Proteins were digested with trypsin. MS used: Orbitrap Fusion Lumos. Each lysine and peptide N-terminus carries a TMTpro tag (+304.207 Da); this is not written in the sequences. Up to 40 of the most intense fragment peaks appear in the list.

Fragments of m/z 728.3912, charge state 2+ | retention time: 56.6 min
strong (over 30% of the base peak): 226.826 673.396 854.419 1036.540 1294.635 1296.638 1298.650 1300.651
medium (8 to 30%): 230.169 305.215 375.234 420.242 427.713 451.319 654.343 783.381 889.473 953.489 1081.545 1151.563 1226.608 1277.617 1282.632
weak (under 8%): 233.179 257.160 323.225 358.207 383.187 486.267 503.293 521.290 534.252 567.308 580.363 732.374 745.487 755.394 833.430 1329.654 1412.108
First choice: DFSEAVQTVR
Chance of being right: 99%
Modified residues: only the fixed ones | Formula: C57[13C]7H103N15[15N]2O21 | Calculated monoisotopic mass: 1454.7690 Da | Precursor error: -0.8 ppm | Cleavages seen: 7 of 9 | Source protein: Major outer membrane protein (Bd0427, Q6MQN4) | Protein positions: 92-101 | Taxon: Bdellovibrio bacteriovorus | Precursor neutral mass: 1454.768 Da
Peak assignments:
257.160 y2-NH3+
305.215 cleaved tag
358.207 y3-NH3+
375.234 y3+
420.242 b1+
486.267 y4-NH3+
503.293 y4+
567.308 b2+
654.343 b3+
673.396 y6+
783.381 b4+
854.419 b5+
889.473 y8+
953.489 b6+
1036.540 y9+
1081.545 b7+